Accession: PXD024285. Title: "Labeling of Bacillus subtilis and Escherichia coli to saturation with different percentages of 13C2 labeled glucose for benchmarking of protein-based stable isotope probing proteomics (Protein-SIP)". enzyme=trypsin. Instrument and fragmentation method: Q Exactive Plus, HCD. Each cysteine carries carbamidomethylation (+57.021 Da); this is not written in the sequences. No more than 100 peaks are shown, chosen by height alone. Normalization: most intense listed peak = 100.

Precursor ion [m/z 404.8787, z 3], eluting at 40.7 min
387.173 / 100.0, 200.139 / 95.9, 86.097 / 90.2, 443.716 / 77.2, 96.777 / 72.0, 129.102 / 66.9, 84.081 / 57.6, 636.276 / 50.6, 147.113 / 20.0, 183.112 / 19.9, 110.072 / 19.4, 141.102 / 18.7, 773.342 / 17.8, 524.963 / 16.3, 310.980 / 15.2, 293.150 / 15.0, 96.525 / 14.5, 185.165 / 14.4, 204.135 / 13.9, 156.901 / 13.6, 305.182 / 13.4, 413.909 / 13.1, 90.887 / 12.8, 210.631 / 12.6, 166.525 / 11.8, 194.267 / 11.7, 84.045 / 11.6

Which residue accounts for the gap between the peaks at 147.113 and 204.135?
The observed gap, 57.022, agrees with the residue mass of glycine (G), 57.021.

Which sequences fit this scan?
- NLVLHDSETGK: 99%

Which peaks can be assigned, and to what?
84.045 E-H2O immonium | 84.081 K-NH3 immonium | 86.097 L/I immonium | 110.072 H immonium | 129.102 y1-H2O | 147.113 y1 | 200.139 a2 | 204.135 y2 | 305.182 y3 | 387.173 y7++ | 443.716 y8++ | 636.276 y6 | 773.342 y7

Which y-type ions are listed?
y1, y2, y3, y6, y7 and y8.

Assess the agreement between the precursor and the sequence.
-0.3 ppm, based on a calculated m/z of 404.8788.